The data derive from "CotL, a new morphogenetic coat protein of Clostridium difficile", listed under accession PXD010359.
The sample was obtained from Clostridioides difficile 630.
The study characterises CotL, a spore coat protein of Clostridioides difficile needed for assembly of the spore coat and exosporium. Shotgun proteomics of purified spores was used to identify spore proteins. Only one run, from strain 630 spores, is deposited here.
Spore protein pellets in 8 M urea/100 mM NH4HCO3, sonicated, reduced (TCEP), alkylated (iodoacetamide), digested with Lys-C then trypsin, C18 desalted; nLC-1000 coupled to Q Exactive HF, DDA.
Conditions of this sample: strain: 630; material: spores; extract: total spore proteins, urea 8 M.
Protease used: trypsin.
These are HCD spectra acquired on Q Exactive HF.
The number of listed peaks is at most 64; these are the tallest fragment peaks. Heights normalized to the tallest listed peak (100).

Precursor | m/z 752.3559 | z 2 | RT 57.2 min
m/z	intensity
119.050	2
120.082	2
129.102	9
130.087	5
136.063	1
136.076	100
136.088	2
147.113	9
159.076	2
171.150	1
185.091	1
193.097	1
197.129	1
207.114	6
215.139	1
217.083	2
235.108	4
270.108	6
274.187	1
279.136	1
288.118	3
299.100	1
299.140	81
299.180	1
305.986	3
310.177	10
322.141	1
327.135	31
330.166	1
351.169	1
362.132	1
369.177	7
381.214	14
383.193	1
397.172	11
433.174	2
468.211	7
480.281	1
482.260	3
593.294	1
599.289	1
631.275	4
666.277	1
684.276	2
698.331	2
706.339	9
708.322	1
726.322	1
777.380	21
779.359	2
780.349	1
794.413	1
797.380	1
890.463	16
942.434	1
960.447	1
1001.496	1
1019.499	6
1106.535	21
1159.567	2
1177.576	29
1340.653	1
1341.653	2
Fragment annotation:
- y1-H2O, 129.102
- y1-NH3, 130.087
- imm. Y, 136.076
- y1, 147.113
- int AS, 159.076
- int YA-CO, 207.114
- int SE, 217.083
- int YA, 235.108
- int ASE-H2O, 270.108
- int ASE, 288.118
- a2, 299.140
- y2, 310.177
- int YAS, 322.141
- b2, 327.135
- int SEI, 330.166
- y3, 381.214
- int AN(-17.03)EV, 397.172
- y4, 480.281
- y6, 706.339
- y7, 777.380
- y8, 890.463
- y9-H2O, 1001.496
- y9, 1019.499
- y10, 1106.535
- y11-H2O, 1159.567
- y11, 1177.576
Rank 1: YYASEIAN(-17.03)EVAYK (prob. 0.75)
Precursor neutral mass: 1502.697 Da